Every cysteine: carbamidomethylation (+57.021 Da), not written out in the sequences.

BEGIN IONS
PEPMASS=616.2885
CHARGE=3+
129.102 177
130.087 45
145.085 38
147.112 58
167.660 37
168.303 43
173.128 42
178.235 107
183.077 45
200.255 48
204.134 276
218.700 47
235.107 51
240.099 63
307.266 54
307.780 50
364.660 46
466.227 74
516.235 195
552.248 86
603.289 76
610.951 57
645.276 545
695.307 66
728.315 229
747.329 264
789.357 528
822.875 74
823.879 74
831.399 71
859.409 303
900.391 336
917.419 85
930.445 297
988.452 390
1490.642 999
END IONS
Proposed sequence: RNNMETLAQGEHFDGK
Confidence: 0.99
PTMs: none; Theoretical neutral mass: 1845.8428 Da; Explained intensity: 61%; Backbone bonds with an ion: 9 of 15; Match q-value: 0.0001; Precursor neutral mass: 1845.844 Da; Order not shown by the fragments: R1-M4, T6-L7, G10-E11, F13-D14
Ions assigned: {"y1-H2O": 129.102, "y1-NH3": 130.087, "y1": 147.112, "y2": 204.134, "b6-H2O++": 364.660, "y4": 466.227, "b4": 516.235, "y5": 603.289, "b5": 645.276, "b6-H2O": 728.315, "y7": 789.357, "b7": 859.409, "y8-NH3": 900.391, "y8": 917.419, "b8": 930.445, "y9": 988.452}

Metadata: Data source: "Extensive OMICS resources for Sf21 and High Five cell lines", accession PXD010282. The study's record names Spodoptera frugiperda and Trichoplusia ni. Conditions of this sample: strain: High Five; material: cells; extract: tryptic peptides, high pH reversed-phase prefractionated; method: MaxQuant Andromeda peak list, HCD FTMS. For digestion, trypsin was used. The software merged each recognised isotope cluster into one peak at charge 1.